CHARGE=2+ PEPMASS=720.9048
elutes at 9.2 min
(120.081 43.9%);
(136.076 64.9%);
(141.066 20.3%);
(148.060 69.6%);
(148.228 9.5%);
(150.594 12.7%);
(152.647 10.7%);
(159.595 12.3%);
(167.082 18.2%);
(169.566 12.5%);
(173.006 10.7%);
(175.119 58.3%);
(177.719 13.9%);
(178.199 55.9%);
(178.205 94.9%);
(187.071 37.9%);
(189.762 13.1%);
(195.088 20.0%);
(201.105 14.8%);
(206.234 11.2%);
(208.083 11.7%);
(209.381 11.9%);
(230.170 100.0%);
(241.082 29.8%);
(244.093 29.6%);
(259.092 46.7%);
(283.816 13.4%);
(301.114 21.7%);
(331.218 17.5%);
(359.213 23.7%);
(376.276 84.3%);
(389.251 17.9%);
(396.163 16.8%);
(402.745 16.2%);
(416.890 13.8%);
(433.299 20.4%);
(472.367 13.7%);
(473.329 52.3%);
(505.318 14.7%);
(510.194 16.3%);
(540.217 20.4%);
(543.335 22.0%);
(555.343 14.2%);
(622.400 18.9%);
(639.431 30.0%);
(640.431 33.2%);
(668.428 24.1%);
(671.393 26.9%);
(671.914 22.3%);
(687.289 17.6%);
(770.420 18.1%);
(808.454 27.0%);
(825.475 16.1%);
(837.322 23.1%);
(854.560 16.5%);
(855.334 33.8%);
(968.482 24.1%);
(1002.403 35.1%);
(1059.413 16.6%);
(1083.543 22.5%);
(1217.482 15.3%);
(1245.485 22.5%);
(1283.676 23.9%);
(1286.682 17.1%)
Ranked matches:
* (+229.16)-EALQHC(+57.02)PK(+229.16) 98%
Molecular formula: C57[13C]8H107N15[15N]2O17S | Theoretical neutral mass: 1439.7961 Da | Error: -0.7 ppm | Intensity explained: 23% | Bonds covered: 6 of 7 | Taxon: Mus musculus | Measured neutral mass: 1439.795 Da | Order not fixed by the main ion series: A2-L3
Fragment annotation: cleaved tag = 230.170, y1 = 376.276, y2 = 473.329, b5 = 808.454, b4 = 671.393, b6 = 968.482, b1 = 359.213, b3 = 543.335, y4 = 770.420, a1 = 331.218

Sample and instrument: organism=Mus musculus. Recorded for this sample: run type: fraction series; material: liver; genotype: Hlcs floxed; time: 24 h fasted; tmt mix: eGFP-injected control and iCre-injected Hlcs liver knockout; fraction: 1. Digest: trypsin. Tandem mass spectra were obtained on Orbitrap Fusion Lumos by means of HCD fragmentation.